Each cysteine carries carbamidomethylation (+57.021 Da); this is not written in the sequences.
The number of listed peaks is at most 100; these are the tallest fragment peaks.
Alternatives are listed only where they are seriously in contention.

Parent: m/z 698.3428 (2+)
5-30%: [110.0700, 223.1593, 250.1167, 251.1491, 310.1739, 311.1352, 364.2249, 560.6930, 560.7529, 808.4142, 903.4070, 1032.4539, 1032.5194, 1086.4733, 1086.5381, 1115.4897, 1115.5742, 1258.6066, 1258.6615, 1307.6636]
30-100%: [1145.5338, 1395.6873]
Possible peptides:
* HIIEISDYDYK [confident]
Modified residues: none
Monoisotopic mass: 1394.6718 Da
Mass error: -0.5 ppm
Intensity explained: 54%
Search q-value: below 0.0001
Measured neutral mass: 1394.671 Da
Order not fixed by the main ion series: I5-D7, Y8-D9, Y10-K11
Marked peaks: y9 1145.5338, b2 251.1491, a2 223.1593, immonium H 110.0700, y2 310.1739, b7 808.4142, y7 903.4070, y8 1032.4539, y10 1258.6066

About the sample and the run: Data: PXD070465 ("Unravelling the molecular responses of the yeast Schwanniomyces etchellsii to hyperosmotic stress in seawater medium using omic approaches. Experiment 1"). Cells lysed, protein cleaned on 1D SDS-PAGE gel, trypsin digestion; nanoLC C18, 45 min gradient, TripleTOF 6600plus in SWATH mode, spectral library from gel slices. Recorded for this sample: organism: Schwanniomyces etchellsii; strain: CECT 11406; material: yeast cells. Enzyme: trypsin. These spectra were measured on TripleTOF 6600+.